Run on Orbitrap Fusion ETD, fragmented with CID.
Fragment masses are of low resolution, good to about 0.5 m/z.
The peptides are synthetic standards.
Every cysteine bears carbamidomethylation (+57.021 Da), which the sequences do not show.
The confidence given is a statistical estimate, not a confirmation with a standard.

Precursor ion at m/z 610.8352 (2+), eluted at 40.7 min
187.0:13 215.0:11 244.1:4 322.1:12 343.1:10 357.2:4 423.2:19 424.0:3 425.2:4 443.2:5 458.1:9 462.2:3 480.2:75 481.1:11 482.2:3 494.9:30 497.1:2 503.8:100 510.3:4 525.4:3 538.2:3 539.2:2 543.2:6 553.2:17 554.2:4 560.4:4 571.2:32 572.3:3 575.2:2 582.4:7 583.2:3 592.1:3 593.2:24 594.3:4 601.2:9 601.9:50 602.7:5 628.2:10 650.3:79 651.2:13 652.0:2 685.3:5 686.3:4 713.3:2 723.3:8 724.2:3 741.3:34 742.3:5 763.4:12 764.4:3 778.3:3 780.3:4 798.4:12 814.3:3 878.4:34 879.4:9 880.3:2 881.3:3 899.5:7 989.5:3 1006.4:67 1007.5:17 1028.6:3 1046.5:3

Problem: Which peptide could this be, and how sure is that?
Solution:
* TIQDLGIGTFR 99%

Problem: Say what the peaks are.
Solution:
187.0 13 a2
215.0 11 b2
244.1 4 ?
322.1 12 y2
343.1 10 b3
357.2 4 ?
423.2 19 y3
424.0 3 y3 isotope
425.2 4 ?
443.2 5 ?
458.1 9 b4
462.2 3 y4-18
480.2 75 y4
481.1 11 y4 isotope
482.2 3 ?
494.9 30 y9-18^2
497.1 2 ?
503.8 100 y9^2
510.3 4 ?
525.4 3 ?
538.2 3 ?
539.2 2 ?
543.2 6 a5
553.2 17 b5-18
554.2 4 ?
560.4 4 y10^2
571.2 32 b5
572.3 3 b5 isotope
575.2 2 y5-18
582.4 7 ?
583.2 3 ?
592.1 3 ?
593.2 24 y5
594.3 4 y5 isotope
601.2 9 ?
601.9 50 precursor-18^2
602.7 5 ?
628.2 10 b6
650.3 79 y6
651.2 13 y6 isotope
652.0 2 ?
685.3 5 ?
686.3 4 ?
713.3 2 a7
723.3 8 b7-18
724.2 3 ?
741.3 34 b7
742.3 5 b7 isotope
763.4 12 y7
764.4 3 y7 isotope
778.3 3 ?
780.3 4 b8-18
798.4 12 b8
814.3 3 ?
878.4 34 y8
879.4 9 y8 isotope
880.3 2 ?
881.3 3 b9-18
899.5 7 b9
989.5 3 y9-17
1006.4 67 y9
1007.5 17 y9 isotope
1028.6 3 b10-18
1046.5 3 b10

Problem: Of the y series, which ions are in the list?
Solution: y2, y3, y4, y5, y6, y7, y8, y9 and y10.

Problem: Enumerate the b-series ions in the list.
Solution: b2, b3, b4, b5, b6, b7, b8, b9 and b10.

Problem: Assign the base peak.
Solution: m/z 503.8 represents y9^2, namely the last 9 residues (QDLGIGTFR), charge 2+.

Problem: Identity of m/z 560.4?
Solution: m/z 560.4 is assigned as y10^2, that is, the last 10 residues (IQDLGIGTFR), charge 2+.